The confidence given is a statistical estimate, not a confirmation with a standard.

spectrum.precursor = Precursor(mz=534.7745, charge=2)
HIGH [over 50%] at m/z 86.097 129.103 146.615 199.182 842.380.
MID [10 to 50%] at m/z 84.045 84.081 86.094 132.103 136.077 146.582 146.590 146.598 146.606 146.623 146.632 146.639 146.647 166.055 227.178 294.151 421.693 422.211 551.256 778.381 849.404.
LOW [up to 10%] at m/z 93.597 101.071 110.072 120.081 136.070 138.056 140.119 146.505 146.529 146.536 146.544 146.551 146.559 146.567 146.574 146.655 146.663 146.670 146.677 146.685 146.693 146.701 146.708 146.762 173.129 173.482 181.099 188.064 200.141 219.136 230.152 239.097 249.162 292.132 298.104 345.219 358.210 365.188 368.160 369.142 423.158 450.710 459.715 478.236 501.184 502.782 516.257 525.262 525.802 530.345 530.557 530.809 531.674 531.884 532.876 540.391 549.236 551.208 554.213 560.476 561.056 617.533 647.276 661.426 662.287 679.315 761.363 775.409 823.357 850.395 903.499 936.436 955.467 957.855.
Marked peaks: 166.06 (y1 +M[Oxidation]); 294.15 (y2 +K); 365.19 (y3 +A); 422.21 (y4 +G); 551.26 (y5 +E); 679.32 (y6 +Q); 842.38 (y7 +Y); 421.69 (y7^2+); 955.47 (y8 +L); 478.24 (y8^2+); 227.18 (b2 +LL); 775.41 (b7); 903.50 (b8 +K); 230.15 (y2-64); 358.21 (y4-64); 662.29 (y6-17); 778.38 (y7-64); 199.18 (a2); 502.78 (precursor-64^2+); 84.05 (imm E-18); 84.08 (imm K-17); 86.10 (imm L/I); 101.07 (imm Q); 136.08 (imm Y)
Top hit: LLYQEGAKM[Oxidation] 0.99
Calculated mass: 1067.5321 Da
Intensity explained: 43%
Backbone bonds with an ion: 8 of 8
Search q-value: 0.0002
Protein: Junction plakoglobin (JUP, P14923)
Taxon: Homo sapiens
Measured neutral mass: 1067.534 Da
Residues the ladder does not order: none

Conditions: The sample analysed here came from Homo sapiens. A protease was not used on the sample before the peptides were measured. The fragmentation method was HCD, and the measurements were made on Orbitrap Fusion.